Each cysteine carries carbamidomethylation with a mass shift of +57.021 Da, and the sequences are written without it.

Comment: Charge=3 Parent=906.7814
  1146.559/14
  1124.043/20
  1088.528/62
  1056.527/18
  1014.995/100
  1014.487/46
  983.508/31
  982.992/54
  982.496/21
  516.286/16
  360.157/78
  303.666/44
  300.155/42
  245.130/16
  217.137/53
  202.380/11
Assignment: MLDLAFPDDIAEQLGM[+15.9949]NPSKNQVR 0.60
Measured neutral mass: 2717.322 Da
Matched peaks:
ion	m/z
a2	217.137
b2	245.130
int. DLA	300.155
b3	360.157
y4	516.286
y18(2+)	1014.487
y18(2+) iso1	1014.995
y10	1146.559

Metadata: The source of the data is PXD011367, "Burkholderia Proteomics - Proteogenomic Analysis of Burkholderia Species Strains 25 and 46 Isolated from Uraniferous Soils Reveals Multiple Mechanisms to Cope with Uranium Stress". Derived from Burkholderia sp. H5.7(2011). Experimental condition: strain: SRS-46; genome: SAMN08567954; material: cells; treatment: uranyl nitrate; dose: 1000 µM uranium; time: 1 day; medium: 4 M medium with 0.04% yeast extract. Proteolysis was carried out with trypsin. The spectra were recorded on Q Exactive.